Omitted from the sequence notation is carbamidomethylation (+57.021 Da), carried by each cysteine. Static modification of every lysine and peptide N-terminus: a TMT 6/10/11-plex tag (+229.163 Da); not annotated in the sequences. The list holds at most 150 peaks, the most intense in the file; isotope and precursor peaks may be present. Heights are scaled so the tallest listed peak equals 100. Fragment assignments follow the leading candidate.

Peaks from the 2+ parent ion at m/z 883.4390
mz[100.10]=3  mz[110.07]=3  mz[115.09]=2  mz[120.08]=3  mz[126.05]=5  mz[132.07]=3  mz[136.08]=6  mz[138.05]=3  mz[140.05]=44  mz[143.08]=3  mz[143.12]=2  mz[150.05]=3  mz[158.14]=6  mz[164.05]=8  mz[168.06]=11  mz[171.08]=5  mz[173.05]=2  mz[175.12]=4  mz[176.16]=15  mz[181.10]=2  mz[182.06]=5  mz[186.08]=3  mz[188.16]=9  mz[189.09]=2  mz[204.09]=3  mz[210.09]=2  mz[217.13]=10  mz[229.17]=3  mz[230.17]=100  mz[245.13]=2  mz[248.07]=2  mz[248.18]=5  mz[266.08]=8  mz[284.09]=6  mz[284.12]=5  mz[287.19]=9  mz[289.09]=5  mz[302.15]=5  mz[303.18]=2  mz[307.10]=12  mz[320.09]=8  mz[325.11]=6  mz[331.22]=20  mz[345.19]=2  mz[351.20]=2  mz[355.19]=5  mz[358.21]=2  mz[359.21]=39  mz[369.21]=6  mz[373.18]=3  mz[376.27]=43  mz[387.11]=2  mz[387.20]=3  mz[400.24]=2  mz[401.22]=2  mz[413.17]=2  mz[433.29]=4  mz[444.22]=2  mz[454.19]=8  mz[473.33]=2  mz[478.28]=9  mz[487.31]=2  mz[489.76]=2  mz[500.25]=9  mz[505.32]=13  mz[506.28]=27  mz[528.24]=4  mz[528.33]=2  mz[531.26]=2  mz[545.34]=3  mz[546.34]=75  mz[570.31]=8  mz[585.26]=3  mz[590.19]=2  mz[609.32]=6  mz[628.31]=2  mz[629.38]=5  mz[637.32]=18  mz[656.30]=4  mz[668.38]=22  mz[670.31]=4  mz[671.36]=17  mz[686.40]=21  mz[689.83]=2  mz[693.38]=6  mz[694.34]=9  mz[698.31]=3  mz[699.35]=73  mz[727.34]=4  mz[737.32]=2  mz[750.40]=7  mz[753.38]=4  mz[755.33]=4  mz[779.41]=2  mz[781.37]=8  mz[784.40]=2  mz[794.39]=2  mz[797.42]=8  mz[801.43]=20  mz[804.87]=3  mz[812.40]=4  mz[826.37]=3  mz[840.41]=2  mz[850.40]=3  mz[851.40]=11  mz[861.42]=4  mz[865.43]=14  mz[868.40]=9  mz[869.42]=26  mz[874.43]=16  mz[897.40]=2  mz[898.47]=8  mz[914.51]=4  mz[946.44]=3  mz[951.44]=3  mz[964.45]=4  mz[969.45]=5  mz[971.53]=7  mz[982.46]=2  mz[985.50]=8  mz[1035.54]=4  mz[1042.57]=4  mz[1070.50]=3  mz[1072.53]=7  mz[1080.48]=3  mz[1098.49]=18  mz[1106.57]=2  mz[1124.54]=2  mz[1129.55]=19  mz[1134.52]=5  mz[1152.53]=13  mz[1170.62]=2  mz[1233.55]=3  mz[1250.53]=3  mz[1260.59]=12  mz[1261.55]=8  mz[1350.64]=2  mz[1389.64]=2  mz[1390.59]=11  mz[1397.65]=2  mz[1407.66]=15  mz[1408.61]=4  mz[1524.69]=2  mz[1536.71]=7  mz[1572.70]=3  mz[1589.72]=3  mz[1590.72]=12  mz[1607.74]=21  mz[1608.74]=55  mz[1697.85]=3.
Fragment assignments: y1 at 376.27, y2 at 505.32, y3 at 668.38, y4 at 797.42, y5 at 898.47, y6 at 985.50, y7 at 1072.53, y8 at 1129.55, y9 at 1260.59, y10 at 1407.66, b1 at 359.21, b2 at 506.28, b3 at 637.32, b4 at 694.34, b5 at 781.37, b6 at 868.40, b7 at 969.45, b8 at 1098.49, b9 at 1261.55, b10 at 1390.59, y2-18 at 487.31, y4-18 at 779.41, y10-18 at 1389.64, b6-18 at 850.40, b7-18 at 951.44, b8-18 at 1080.48, a1 at 331.22, a2 at 478.28, a3 at 609.32, a5 at 753.38, a6 at 840.41, a8 at 1070.50, a9 at 1233.55, precursor-18^2+ at 874.43, F immonium at 120.08, Y immonium at 136.08, whole tag at 230.17
Best hit: EFMGSSTEYEK (almost certain)
Formula: C72[13C]8H122N14[15N]2O26S
Monoisotopic mass: 1764.8646 Da
Mass error: -0.7 ppm
Explained intensity: 38%
Taxon: Nematostella vectensis
Precursor neutral mass: 1764.863 Da
Order not shown by the fragments: none

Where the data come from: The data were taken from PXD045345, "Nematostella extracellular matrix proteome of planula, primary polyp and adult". This one is from Nematostella vectensis. Experimental condition: material: decellularized mesoglea (extracellular matrix). Peptides were generated by digestion with trypsin. Analysis was carried out on Q Exactive.